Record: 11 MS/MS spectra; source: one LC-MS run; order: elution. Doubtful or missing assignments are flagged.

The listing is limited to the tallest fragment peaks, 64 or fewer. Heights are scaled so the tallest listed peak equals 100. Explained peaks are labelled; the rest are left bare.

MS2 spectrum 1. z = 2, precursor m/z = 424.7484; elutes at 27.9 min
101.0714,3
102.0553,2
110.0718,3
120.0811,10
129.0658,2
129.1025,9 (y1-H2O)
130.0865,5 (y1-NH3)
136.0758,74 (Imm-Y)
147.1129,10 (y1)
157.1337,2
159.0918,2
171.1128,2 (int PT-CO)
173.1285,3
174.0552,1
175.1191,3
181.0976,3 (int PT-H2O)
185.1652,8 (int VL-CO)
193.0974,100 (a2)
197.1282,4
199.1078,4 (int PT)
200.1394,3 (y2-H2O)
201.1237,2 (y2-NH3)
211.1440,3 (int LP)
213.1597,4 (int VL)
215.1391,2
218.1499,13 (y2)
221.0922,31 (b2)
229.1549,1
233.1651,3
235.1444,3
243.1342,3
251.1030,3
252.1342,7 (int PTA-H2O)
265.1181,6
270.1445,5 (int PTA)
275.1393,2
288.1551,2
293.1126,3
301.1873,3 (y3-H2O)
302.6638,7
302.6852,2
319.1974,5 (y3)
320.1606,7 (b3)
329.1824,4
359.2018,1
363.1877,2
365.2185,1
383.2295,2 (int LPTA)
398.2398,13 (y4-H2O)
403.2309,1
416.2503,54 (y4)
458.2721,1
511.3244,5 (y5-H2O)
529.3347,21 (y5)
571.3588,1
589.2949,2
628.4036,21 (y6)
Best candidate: GYVLPTAK (confidence 0.95)

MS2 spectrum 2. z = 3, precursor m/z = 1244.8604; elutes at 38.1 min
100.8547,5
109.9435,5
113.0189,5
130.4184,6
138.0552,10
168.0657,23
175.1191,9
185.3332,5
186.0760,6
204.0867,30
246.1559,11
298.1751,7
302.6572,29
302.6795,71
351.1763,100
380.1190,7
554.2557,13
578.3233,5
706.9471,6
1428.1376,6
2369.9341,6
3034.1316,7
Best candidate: none found

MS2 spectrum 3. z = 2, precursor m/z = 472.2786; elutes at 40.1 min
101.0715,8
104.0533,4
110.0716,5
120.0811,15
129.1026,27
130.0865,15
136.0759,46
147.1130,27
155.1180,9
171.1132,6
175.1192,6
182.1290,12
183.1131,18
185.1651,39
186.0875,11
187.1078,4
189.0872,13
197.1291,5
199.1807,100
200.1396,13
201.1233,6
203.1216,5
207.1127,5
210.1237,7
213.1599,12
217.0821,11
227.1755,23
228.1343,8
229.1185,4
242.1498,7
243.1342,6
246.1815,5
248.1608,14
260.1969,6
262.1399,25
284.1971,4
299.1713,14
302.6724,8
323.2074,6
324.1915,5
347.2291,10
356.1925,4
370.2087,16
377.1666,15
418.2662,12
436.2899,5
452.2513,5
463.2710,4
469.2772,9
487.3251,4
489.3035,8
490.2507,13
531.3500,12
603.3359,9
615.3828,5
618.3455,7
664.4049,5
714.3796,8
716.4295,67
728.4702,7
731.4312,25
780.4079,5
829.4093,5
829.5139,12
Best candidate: no peptide assigned

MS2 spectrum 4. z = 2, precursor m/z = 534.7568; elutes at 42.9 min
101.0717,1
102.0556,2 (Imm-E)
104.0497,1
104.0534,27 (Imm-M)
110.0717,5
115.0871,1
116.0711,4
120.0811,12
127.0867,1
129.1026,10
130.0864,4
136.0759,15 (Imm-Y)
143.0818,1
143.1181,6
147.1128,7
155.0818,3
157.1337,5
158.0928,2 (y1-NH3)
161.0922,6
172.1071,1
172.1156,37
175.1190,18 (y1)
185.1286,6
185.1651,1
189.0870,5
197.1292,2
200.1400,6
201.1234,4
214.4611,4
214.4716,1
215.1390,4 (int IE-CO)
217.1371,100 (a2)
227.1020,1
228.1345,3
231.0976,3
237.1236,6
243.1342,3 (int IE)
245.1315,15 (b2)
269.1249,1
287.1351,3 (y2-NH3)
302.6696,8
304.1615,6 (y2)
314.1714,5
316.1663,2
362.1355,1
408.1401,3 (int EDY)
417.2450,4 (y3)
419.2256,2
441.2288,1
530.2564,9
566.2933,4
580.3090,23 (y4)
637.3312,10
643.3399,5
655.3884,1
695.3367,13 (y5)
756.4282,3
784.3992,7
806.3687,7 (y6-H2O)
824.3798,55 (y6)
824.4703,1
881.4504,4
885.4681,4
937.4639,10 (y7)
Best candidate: MIEDYIER (confidence 0.99)

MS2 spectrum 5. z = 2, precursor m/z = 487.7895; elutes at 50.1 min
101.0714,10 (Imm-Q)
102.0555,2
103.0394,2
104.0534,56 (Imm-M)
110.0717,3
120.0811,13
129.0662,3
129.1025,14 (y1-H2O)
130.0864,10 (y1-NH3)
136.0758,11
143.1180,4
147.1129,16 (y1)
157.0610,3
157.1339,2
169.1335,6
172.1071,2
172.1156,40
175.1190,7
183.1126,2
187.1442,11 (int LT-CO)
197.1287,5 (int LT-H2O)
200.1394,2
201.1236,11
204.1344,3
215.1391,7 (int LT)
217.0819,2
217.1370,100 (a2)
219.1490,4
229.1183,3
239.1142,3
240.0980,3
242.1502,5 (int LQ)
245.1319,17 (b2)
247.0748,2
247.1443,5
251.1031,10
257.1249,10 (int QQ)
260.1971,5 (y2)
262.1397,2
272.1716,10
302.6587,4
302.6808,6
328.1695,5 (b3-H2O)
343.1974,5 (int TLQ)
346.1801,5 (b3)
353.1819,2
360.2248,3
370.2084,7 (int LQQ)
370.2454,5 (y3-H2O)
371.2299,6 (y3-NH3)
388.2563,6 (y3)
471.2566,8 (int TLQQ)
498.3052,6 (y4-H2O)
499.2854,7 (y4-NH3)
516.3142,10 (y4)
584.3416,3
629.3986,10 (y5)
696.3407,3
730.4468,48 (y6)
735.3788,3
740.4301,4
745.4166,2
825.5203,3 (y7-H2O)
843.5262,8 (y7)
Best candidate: MLTLQQIK (confidence 0.99)

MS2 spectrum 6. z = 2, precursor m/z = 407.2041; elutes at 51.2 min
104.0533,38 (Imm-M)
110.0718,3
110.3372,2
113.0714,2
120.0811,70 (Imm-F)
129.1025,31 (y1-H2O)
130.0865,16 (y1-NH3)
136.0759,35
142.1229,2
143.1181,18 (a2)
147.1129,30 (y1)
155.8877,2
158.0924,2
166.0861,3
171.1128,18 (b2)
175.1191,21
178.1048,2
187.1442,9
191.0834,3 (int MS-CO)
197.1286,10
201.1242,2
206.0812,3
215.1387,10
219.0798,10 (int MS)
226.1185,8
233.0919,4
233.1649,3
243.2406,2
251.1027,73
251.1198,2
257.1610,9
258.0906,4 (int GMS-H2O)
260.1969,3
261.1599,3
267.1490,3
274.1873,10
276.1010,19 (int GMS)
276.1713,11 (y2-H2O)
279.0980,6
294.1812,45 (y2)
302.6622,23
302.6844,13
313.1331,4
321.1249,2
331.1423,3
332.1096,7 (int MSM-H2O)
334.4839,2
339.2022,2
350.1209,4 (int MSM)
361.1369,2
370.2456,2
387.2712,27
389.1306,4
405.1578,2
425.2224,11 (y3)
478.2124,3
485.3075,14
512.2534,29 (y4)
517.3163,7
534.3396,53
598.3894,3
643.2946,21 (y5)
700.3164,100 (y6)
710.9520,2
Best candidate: LGMSMFK (confidence 0.98)

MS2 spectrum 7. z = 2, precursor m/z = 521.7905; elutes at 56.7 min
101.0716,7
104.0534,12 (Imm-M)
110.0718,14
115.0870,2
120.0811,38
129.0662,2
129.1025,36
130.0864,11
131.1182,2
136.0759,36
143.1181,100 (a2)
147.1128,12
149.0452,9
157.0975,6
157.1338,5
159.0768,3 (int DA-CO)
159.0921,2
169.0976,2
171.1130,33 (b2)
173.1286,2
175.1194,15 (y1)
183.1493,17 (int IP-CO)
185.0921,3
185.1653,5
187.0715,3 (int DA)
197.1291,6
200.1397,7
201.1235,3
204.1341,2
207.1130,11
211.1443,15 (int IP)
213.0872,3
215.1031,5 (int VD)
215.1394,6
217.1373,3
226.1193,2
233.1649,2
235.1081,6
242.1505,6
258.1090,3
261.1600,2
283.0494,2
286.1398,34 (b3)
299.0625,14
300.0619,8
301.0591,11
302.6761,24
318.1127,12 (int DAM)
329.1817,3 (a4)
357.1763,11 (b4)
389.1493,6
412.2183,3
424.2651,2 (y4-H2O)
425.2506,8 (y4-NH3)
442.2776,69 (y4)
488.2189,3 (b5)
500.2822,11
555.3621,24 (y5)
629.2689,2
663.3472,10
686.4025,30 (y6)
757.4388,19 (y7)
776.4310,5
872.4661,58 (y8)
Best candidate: AVDAMIPIGR (confidence 0.90)

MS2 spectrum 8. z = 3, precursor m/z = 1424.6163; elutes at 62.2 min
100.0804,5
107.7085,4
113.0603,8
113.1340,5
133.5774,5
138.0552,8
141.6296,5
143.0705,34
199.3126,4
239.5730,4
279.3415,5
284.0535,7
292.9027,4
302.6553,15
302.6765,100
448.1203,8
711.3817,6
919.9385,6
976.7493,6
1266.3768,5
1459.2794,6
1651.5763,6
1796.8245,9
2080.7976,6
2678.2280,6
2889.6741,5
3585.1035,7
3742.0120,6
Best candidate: no peptide assigned

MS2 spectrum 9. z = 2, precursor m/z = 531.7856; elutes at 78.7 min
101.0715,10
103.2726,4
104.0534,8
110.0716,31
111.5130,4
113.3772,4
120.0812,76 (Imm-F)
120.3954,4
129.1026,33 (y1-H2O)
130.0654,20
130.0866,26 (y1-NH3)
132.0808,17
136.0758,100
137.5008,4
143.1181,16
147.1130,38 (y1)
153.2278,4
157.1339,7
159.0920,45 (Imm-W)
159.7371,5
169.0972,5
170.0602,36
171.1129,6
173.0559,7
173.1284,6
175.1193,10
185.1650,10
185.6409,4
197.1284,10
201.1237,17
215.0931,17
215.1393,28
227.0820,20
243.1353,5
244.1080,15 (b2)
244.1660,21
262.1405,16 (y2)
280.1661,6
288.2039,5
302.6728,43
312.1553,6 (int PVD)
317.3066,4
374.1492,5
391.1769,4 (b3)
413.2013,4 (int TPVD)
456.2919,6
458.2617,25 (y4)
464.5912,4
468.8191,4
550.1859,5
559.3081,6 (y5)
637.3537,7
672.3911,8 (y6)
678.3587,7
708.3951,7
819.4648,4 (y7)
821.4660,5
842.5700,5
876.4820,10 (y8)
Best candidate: WGFLTPVDK (confidence 0.99)

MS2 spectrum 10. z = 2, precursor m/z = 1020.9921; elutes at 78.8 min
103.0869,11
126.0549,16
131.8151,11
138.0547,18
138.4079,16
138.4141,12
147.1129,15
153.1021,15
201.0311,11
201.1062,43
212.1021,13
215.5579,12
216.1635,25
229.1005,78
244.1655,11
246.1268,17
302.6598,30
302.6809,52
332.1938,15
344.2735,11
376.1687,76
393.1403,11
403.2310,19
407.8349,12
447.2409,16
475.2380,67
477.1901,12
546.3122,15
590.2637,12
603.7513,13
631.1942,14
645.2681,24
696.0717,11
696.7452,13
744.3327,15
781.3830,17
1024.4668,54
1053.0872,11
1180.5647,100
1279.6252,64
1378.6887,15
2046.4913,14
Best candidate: not identified

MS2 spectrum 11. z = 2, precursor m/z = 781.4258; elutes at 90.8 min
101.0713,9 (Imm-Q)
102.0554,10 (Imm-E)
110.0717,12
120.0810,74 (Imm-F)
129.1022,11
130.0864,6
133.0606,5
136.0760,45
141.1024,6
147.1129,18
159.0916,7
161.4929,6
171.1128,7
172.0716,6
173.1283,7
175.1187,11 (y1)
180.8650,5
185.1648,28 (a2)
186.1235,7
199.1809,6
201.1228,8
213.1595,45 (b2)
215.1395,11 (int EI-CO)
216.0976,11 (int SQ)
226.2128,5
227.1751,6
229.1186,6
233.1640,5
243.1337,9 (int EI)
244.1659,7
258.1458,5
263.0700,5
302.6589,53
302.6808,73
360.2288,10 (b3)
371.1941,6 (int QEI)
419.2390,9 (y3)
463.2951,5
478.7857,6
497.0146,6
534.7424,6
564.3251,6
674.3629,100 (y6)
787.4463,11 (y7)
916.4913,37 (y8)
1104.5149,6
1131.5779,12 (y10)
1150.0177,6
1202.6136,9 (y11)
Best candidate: VLFASQEIPASPFR (confidence 0.95)

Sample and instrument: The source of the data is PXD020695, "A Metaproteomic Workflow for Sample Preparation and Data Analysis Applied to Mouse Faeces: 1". Faecal microbial cells extracted in phosphate/Tween buffer, SDS lysis with bead beating, acetone/methanol precipitation, LysC/trypsin digestion, C18 StageTips; EASY-nLC 1200 with 20 cm C18 column, 113 min gradient, Q Exactive HF top-12 DDA with HCD. Sample conditions: organism: mouse gut metagenome; material: faeces. Protease used: trypsin. Data were collected with HCD fragmentation on Q Exactive HF.